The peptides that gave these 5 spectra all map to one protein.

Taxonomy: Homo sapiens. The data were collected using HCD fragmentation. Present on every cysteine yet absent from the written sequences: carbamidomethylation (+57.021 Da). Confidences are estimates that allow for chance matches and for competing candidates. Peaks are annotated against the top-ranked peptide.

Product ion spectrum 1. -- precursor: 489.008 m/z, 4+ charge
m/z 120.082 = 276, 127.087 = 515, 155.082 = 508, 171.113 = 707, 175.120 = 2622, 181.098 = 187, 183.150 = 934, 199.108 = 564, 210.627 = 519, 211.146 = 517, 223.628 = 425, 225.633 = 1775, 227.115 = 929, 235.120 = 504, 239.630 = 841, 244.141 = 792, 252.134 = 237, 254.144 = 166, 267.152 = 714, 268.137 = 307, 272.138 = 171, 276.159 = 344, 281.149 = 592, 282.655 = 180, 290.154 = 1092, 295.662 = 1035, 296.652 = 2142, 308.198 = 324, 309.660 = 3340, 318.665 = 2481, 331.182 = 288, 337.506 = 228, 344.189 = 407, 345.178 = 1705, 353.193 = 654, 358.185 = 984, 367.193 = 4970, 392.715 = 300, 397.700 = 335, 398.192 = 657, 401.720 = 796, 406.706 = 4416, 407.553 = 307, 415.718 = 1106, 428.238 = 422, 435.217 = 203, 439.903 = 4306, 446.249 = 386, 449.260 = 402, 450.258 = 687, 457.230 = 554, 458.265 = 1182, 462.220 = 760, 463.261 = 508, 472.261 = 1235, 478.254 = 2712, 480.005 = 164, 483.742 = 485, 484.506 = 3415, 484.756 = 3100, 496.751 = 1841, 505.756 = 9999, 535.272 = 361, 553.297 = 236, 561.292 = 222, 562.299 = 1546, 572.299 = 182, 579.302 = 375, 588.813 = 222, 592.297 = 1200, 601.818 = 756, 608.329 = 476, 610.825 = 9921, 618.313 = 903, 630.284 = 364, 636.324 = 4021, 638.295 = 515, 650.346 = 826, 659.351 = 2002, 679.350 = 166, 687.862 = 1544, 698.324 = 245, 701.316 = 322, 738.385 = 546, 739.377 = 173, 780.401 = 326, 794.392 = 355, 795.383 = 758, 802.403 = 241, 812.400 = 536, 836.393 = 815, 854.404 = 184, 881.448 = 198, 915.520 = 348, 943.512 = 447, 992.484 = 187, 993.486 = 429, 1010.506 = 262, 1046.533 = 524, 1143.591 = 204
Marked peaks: 505.76 (y9²⁺) | 610.83 (y11²⁺) | 367.19 (b7²⁺) | 406.71 (y7²⁺) | 439.90 (y12³⁺) | 636.32 (b6) | 484.51 (p-H2O⁴⁺) | 309.66 (b6-H2O²⁺) | 484.76 (p-NH3⁴⁺) | 478.25 (b4) | 175.12 (y1) | 318.67 (b6²⁺) | 659.35 (y12²⁺) | 496.75 (y9-H2O²⁺) | 562.30 (y10²⁺) | 687.86 (y13²⁺) | 472.26 (b9²⁺) | 415.72 (b8²⁺) | 290.15 (b5²⁺) | 358.19 (b7-H2O²⁺) | 183.15 (PL-CO internal) | 227.12 (b2-NH3) | 618.31 (b6-H2O) | 239.63 (b4²⁺) | 650.35 (y12-H2O²⁺) | 244.14 (b2) | 795.38 (y7-NH3) | 601.82 (y11-H2O²⁺) | 171.11 (PT-CO internal) | 450.26 (a4) | 398.19 (y7-NH3²⁺) | 281.15 (b5-H2O²⁺) | 199.11 (PT internal) | 457.23 (y8²⁺) | 738.39 (y14²⁺) | 812.40 (y7) | 211.15 (PL internal) | 127.09 (GP-CO internal) | 638.30 (PGPDRD internal) | 155.08 (GP internal) | 235.12 (PH internal) | 608.33 (a6) | 943.51 (b9) | 993.49 (y9-NH3) | 223.63 (y3²⁺) | 428.24 (y3-H2O) | 446.25 (y3) | 579.30 (b5) | 794.39 (y7-H2O) | 915.52 (a9) | 397.70 (y7-H2O²⁺) | 308.20 (PPL internal) | 407.55 (y11³⁺) | 1010.51 (y9) | 698.32 (y6-NH3) | 252.13 (GPP internal) | 553.30 (y10-H2O²⁺) | 337.51 (y9³⁺) | 561.29 (b5-H2O) | 881.45 (b17-NH3²⁺) | 181.10 (PT-H2O internal) | 272.14 (y2-H2O) | 679.35 (y13-NH3²⁺)
Top candidate: SRPHTGPPLPTPGPDRDR
ID confidence: near certain, 99%
Alternatives: none

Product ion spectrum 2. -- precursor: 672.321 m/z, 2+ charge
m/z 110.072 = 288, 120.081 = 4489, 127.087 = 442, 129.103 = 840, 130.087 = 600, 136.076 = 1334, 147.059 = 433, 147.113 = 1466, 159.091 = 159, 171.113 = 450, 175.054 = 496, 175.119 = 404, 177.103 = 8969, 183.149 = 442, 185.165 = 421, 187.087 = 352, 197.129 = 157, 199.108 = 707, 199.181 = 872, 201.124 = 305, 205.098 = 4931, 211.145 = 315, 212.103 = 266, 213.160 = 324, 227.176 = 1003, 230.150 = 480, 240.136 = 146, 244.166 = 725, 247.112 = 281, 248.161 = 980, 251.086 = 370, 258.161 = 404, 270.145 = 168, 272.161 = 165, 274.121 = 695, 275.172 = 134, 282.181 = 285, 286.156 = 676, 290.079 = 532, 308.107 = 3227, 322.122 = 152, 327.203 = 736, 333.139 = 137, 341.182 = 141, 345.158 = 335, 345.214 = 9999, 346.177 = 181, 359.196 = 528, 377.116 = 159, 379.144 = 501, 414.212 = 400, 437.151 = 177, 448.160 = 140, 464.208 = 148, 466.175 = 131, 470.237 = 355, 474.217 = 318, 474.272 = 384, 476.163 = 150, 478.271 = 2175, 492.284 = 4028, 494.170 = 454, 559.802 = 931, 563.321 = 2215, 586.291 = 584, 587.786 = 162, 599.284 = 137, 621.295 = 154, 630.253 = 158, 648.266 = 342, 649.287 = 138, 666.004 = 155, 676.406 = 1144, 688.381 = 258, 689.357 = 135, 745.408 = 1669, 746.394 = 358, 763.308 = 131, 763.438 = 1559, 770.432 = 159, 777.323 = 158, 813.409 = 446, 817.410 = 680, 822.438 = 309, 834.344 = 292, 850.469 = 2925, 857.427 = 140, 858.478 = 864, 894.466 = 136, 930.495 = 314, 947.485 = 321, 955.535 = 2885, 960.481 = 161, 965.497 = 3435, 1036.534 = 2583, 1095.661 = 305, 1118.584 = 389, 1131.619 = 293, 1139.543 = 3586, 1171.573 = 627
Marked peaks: 345.21 (y3) | 120.08 (imm(F)) | 492.28 (y4) | 965.50 (y9) | 308.11 (b2) | 850.47 (y8) | 1036.53 (y10) | 563.32 (y5) | 763.44 (y7) | 147.11 (y1) | 676.41 (y6) | 248.16 (y2) | 129.10 (y1-H2O) | 327.20 (y3-H2O) | 199.11 (PT internal) | 130.09 (y1-NH3) | 359.20 (SSLA internal) | 379.14 (b3) | 230.15 (y2-H2O) | 494.17 (b4) | 171.11 (PT-CO internal) | 474.27 (y4-H2O) | 947.49 (y9-H2O) | 201.12 (SL internal) | 834.34 (b8-H2O) | 346.18 (FPT internal) | 272.16 (SLA internal) | 476.16 (b4-H2O) | 763.31 (b7-H2O) | 466.18 (a4)
Top candidate: FCAN[+0.9840]SSLAFPTK
ID confidence: near certain, 99%
Alternatives: none

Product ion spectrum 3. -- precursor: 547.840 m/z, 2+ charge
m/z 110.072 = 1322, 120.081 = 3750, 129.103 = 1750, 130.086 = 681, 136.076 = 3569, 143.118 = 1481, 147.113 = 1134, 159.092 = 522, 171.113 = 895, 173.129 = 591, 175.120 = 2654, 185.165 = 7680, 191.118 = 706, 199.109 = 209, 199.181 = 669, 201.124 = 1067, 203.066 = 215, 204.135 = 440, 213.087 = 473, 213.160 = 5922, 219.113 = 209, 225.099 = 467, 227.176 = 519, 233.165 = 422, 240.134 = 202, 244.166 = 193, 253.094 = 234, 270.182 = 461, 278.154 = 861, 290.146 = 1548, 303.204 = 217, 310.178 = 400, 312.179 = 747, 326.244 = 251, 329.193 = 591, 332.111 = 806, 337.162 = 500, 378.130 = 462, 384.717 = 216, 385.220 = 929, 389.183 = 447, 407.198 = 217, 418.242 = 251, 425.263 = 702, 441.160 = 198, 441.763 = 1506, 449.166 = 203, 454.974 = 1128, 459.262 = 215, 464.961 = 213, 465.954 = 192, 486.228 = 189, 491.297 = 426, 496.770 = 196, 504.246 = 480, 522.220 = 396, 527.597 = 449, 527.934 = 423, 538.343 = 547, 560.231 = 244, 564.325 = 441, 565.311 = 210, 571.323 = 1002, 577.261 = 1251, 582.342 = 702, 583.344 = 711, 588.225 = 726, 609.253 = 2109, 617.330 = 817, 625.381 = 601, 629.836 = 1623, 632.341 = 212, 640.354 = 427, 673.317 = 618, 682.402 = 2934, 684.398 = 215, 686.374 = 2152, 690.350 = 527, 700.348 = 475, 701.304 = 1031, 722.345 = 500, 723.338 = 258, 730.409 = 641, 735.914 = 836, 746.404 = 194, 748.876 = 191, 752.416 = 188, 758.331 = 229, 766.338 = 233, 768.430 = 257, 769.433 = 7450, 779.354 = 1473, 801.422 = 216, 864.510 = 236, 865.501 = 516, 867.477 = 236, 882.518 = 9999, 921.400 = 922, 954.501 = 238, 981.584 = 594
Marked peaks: 882.52 (y8) | 185.17 (a2) | 769.43 (y7) | 213.16 (b2) | 682.40 (y6) | 175.12 (y1) | 441.76 (y8²⁺) | 110.07 (imm(H)) | 201.12 (LS internal) | 385.22 (y7²⁺) | 312.18 (y2) | 425.26 (y3) | 199.18 (LL-CO internal) | 625.38 (y5) | 981.58 (y9) | 173.13 (LS-CO internal) | 538.34 (y4) | 227.18 (LL internal) | 491.30 (y9²⁺) | 326.24 (b3) | 864.51 (y8-H2O)
Top candidate: IVLSGSLLHR
ID confidence: near certain, 99%
Alternatives: none

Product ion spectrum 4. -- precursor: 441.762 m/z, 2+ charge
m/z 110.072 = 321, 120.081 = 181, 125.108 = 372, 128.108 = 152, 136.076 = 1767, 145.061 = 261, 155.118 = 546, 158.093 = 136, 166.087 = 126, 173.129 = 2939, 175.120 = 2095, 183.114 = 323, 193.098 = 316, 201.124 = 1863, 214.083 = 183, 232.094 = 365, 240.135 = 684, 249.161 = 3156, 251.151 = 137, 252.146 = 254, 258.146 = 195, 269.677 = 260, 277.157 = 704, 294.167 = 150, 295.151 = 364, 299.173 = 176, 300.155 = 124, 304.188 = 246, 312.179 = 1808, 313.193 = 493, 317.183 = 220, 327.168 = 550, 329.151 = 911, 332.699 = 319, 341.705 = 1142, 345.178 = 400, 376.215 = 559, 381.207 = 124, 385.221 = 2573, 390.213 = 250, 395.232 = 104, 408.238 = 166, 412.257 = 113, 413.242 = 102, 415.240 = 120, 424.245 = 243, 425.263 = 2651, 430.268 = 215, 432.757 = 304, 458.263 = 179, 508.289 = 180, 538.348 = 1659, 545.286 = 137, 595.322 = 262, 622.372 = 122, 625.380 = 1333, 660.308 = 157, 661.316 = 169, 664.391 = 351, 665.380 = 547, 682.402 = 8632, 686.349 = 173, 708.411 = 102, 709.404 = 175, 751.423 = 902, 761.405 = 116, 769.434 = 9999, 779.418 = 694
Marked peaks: 769.43 (y7) | 682.40 (y6) | 173.13 (a2) | 425.26 (y3) | 385.22 (y7²⁺) | 175.12 (y1) | 201.12 (b2) | 312.18 (y2) | 538.35 (y4) | 625.38 (y5) | 341.71 (y6²⁺) | 751.42 (y7-H2O) | 240.14 (b3-H2O) | 376.22 (y7-H2O²⁺) | 327.17 (b4-H2O) | 665.38 (y6-NH3) | 313.19 (y5²⁺) | 345.18 (b4) | 232.09 (SGS internal) | 295.15 (y2-NH3) | 664.39 (y6-H2O) | 183.11 (b2-H2O) | 110.07 (imm(H)) | 332.70 (y6-H2O²⁺) | 432.76 (p-H2O²⁺) | 145.06 (SG internal) | 269.68 (y4²⁺) | 304.19 (y5-H2O²⁺) | 317.18 (a4) | 430.27 (a5) | 258.15 (b3) | 214.08 (SGS-H2O internal) | 458.26 (b5) | 408.24 (y3-NH3) | 294.17 (y2-H2O) | 251.15 (LH internal) | 158.09 (y1-NH3) | 708.41 (b7)
Top candidate: LSGSLLHR
ID confidence: near certain, 99%
Alternatives: none

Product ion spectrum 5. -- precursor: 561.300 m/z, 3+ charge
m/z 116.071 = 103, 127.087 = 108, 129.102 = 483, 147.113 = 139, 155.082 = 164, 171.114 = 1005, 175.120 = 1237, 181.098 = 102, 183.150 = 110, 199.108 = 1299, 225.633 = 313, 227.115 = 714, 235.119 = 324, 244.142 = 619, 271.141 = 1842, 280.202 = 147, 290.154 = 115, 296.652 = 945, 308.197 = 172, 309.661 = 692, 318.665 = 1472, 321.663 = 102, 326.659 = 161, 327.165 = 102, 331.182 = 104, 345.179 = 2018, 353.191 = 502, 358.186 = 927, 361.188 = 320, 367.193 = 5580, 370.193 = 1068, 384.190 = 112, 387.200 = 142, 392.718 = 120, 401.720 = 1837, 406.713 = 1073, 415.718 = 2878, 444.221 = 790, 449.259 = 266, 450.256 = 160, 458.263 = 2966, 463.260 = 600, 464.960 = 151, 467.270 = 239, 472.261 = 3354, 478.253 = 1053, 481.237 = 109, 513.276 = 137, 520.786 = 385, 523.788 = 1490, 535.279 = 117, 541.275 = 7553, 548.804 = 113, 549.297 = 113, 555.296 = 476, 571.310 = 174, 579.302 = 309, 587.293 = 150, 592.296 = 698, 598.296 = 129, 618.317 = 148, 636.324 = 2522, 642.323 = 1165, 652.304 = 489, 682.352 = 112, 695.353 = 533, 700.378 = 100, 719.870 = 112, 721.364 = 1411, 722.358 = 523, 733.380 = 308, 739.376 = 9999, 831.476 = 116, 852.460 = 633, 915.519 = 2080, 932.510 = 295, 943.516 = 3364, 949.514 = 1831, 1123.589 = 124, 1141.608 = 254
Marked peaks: 739.38 (y7) | 541.28 (y5) | 367.19 (b7²⁺) | 943.52 (b9) | 472.26 (b9²⁺) | 415.72 (b8²⁺) | 636.32 (b6) | 915.52 (a9) | 271.14 (y5²⁺) | 949.51 (y9) | 523.79 (y10²⁺) | 318.67 (b6²⁺) | 721.36 (y7-H2O) | 199.11 (PT internal) | 175.12 (y1) | 642.32 (y6) | 406.71 (b8-H2O²⁺) | 370.19 (y7²⁺) | 478.25 (b4) | 171.11 (PT-CO internal) | 358.19 (b7-H2O²⁺) | 444.22 (y4) | 227.12 (b2-NH3) | 309.66 (b6-H2O²⁺) | 852.46 (y8) | 244.14 (b2) | 463.26 (b9-H2O²⁺) | 555.30 (p-H2O³⁺) | 520.79 (b10²⁺) | 235.12 (PH internal) | 361.19 (y7-H2O²⁺) | 579.30 (b5) | 733.38 (b7) | 1141.61 (b11) | 571.31 (b11²⁺) | 308.20 (PPL internal) | 155.08 (GP internal) | 450.26 (a4) | 587.29 (PHTGPP internal) | 618.32 (b6-H2O) | 387.20 (y3) | 290.15 (b5²⁺) | 127.09 (GP-CO internal) | 321.66 (y6²⁺) | 181.10 (PT-H2O internal)
Top candidate: SRPHTGPPLPTPGPDR
ID confidence: near certain, 99%
Alternatives: none

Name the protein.
Carbohydrate sulfotransferase 12 (CHST12, Q9NRB3).

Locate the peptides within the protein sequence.
SRPHTGPPLPTPGPDR (41-56), SRPHTGPPLPTPGPDRDR (41-58), FCANSSLAFPTK (131-142), IVLSGSLLHR (183-192), LSGSLLHR (185-192).

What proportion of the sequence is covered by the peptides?
The sequence coverage is 40 of 414 residues, equal to 10%.